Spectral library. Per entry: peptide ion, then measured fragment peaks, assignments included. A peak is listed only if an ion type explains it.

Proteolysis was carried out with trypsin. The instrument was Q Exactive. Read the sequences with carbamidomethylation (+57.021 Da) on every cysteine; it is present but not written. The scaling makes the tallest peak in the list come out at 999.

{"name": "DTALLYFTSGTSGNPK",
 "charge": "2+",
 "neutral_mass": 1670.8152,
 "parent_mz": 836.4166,
 "msms": [[120.081, 298, "immonium F"], [129.102, 246, "y1-H2O"], [130.087, 71, "y1-NH3"], [136.076, 288, "immonium Y"], [147.113, 161, "y1"], [173.091, 67, "TA internal"], [189.087, 66, "a2"], [199.072, 458, "b2-H2O"], [217.082, 112, "b2"], [227.177, 50, "LL internal"], [244.166, 320, "y2"], [270.108, 999, "b3-H2O"], [286.174, 48, "TAL internal"], [288.119, 682, "b3"], [358.209, 93, "y3"], [383.192, 130, "b4-H2O"], [401.204, 385, "b4"], [502.263, 119, "y5"], [514.283, 62, "b5"], [660.330, 67, "y7"], [747.361, 217, "y8"], [848.405, 186, "y9"], [995.475, 267, "y10"], [1158.528, 460, "y11"]]}
Assignment confidence: 99%

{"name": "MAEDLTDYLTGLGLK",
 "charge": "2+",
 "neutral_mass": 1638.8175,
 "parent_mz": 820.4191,
 "msms": [[102.056, 261, "immonium E"], [104.053, 419, "immonium M"], [129.103, 999, "y1-H2O"], [130.087, 152, "y1-NH3"], [136.076, 658, "immonium Y"], [147.113, 354, "y1"], [175.090, 874, "a2"], [203.085, 476, "b2"], [228.135, 104, "GLG internal"], [316.114, 256, "AED internal"], [317.218, 240, "y3"], [430.299, 102, "y4"], [447.155, 166, "b4"], [487.324, 224, "y5"], [588.371, 362, "y6"]]}
Assignment confidence: 99%

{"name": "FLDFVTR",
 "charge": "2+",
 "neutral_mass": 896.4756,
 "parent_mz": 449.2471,
 "msms": [[120.081, 999, "immonium F"], [175.119, 53, "y1"], [233.166, 161, "a2"], [259.140, 54, "y2-NH3"], [522.305, 104, "y4"], [637.331, 295, "y5"]]}
Assignment confidence: 90%

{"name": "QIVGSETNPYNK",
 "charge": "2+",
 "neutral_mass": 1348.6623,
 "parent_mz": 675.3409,
 "msms": [[101.071, 85, "a1"], [102.056, 59, "immonium E"], [129.103, 369, "y1-H2O"], [130.086, 103, "y1-NH3"], [136.076, 66, "immonium Y"], [145.061, 26, "GS internal"], [147.113, 147, "y1"], [157.098, 38, "VG internal"], [214.155, 999, "a2"], [216.098, 30, "TN internal"], [217.081, 31, "SE internal"], [224.140, 235, "b2-H2O"], [225.123, 71, "b2-NH3"], [233.129, 149, "PY-CO internal"], [242.150, 220, "b2"], [244.129, 91, "y2-NH3"], [261.124, 107, "PY internal"], [261.156, 366, "y2"], [323.207, 76, "b3-H2O"], [324.192, 83, "b3-NH3"], [375.166, 164, "NPY internal"], [381.214, 26, "b4-NH3"], [407.193, 31, "y3-NH3"], [424.219, 40, "y3"], [504.245, 127, "y4-NH3"], [521.274, 852, "y4"], [618.288, 25, "y5-NH3"], [635.315, 117, "y5"], [719.344, 44, "y6-NH3"], [736.362, 108, "y6"], [811.401, 223, "b8-H2O"], [865.411, 27, "y7"], [952.434, 39, "y8"], [992.430, 27, "y9-NH3"], [1009.462, 226, "y9"], [1108.524, 199, "y10"]]}
Assignment confidence: 99%